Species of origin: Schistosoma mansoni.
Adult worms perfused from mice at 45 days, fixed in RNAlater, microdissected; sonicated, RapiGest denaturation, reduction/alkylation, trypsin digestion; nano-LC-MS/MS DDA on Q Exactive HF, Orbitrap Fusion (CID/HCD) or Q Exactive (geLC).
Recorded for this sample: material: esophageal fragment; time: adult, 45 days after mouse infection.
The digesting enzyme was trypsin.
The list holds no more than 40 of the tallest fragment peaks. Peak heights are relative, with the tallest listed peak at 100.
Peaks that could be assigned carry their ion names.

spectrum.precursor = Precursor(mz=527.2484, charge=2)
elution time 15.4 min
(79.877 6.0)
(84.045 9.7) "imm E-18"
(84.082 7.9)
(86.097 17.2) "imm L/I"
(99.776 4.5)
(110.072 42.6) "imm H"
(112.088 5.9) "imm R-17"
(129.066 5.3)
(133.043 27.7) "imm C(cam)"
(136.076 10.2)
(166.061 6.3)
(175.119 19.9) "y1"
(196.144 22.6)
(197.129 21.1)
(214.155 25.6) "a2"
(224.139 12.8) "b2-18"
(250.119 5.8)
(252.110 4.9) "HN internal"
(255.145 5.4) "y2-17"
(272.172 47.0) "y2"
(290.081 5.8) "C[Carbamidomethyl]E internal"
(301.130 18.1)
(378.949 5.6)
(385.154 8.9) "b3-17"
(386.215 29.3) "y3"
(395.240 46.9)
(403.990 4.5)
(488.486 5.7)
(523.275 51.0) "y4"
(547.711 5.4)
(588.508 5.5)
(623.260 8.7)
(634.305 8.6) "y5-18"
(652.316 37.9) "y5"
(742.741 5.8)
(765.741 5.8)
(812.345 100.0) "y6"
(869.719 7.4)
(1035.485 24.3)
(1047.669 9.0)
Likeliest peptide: QLC[Carbamidomethyl]EHNPR, 99%
Theoretical neutral mass: 1052.4822 Da | Error: +0.1 ppm | Intensity explained: 65% | Taxon: Schistosoma mansoni | Measured neutral mass: 1052.482 Da